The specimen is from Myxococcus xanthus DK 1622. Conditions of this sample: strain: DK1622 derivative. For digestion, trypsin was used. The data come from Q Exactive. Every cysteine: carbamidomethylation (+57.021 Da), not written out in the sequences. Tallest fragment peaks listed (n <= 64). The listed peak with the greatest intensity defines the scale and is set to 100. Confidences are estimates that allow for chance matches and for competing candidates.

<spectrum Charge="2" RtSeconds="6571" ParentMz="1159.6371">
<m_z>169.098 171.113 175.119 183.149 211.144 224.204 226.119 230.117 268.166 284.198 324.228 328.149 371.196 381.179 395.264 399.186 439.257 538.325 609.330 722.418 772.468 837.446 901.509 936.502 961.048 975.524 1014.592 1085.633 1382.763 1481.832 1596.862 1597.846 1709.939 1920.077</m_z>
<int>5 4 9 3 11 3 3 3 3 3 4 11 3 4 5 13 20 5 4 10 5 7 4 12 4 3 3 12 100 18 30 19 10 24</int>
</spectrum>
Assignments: 175.119 y(1); 772.468 y(7); 901.509 y(8); 1014.592 y(9); 1085.633 y(10); 1382.763 y(13); 1481.832 y(14); 1596.862 y(15); 1709.939 y(16); 1920.077 y(18); 169.098 b(2); 399.186 b(4); 609.330 b(6); 722.418 b(7); 837.446 b(8); 936.502 b(9); 381.179 b(4)-H2O; 183.149 int(PL-CO); 211.144 int(PL); 324.228 int(PLL); 328.149 int(PTE); 439.257 int(PLLD); 538.325 int(PLLDV)
Proposed peptides:
1) APTEPLLDVPEAALEANSVILR [0.99]
Calculated mass: 2317.2529 Da; Matched intensity: 86%; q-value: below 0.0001; Precursor neutral mass: 2317.260 Da